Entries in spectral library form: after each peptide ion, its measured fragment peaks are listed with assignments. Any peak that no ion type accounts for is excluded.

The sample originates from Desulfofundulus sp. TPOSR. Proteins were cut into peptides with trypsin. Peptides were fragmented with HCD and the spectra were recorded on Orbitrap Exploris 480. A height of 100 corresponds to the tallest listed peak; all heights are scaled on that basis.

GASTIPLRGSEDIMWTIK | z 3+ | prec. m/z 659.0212
101.071 <18> "a_2"; 129.067 <14> "b_2"; 129.103 <5> "y_1-H2O"; 130.086 <4> "y_1-NH3"; 147.114 <7> "y_1"; 159.092 <9> "W immonium"; 260.198 <6> "y_2"; 299.136 <17> "b_4-H2O"
361.246 <6> "y_3"; 399.226 <6> "int STIP"; 412.222 <6> "b_5-H2O"; 547.330 <6> "y_4"; 678.372 <4> "y_5"; 764.414 <5> "y_13-H2O^2"; 773.413 <100> "y_13^2"; 791.455 <4> "y_6"
829.955 <15> "y_14^2"; 880.482 <10> "y_15^2"; 906.489 <5> "y_7"; 923.995 <13> "y_16^2"
Conf.: very strong

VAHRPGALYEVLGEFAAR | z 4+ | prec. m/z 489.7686
102.056 <23> "E immonium"; 120.082 <24> "F immonium"; 136.076 <21> "Y immonium"; 143.119 <20> "a_2"; 171.114 <9> "b_2"; 175.120 <19> "y_1"; 246.157 <11> "y_2"; 317.193 <10> "y_3"
401.739 <14> "b_8^2"; 464.264 <51> "b_4"; 483.274 <39> "b_9^2"; 547.793 <100> "b_10^2"; 593.302 <15> "y_5"; 597.328 <23> "b_11^2"; 632.318 <8> "y_6-H2O"; 650.326 <70> "y_6"
763.416 <11> "y_7"; 802.475 <24> "b_8"; 1094.584 <20> "b_10"; 1193.662 <8> "b_11"
Conf.: very strong

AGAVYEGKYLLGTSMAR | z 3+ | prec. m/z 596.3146
129.066 <28> "b_2"; 136.076 <47> "Y immonium"; 175.119 <29> "y_1"; 186.124 <23> "int GK"; 200.103 <56> "b_3"; 464.228 <17> "y_4"; 478.231 <13> "int YEGK"; 565.276 <17> "y_5"
604.293 <13> "y_6-H2O"; 622.299 <100> "y_6"; 663.343 <13> "y_12^2"; 735.386 <49> "y_7"; 744.885 <33> "y_13^2"; 794.418 <16> "y_14^2"; 848.466 <30> "y_8"; 939.461 <18> "b_9"
1011.534 <38> "y_9"
Conf.: very strong

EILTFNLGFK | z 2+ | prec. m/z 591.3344
120.081 <21> "F immonium"; 129.103 <27> "y_1-H2O"; 147.115 <9> "y_1"; 215.140 <100> "a_2"; 225.125 <8> "b_2-H2O"; 243.134 <21> "b_2"; 338.209 <6> "b_3-H2O"; 351.205 <18> "y_3"
439.258 <8> "b_4-H2O"; 464.288 <12> "y_4"; 561.304 <7> "y_5-NH3"; 578.331 <28> "y_5"; 708.373 <10> "y_6-NH3"; 725.400 <42> "y_6"; 826.449 <67> "y_7"; 939.534 <42> "y_8"
Conf.: very strong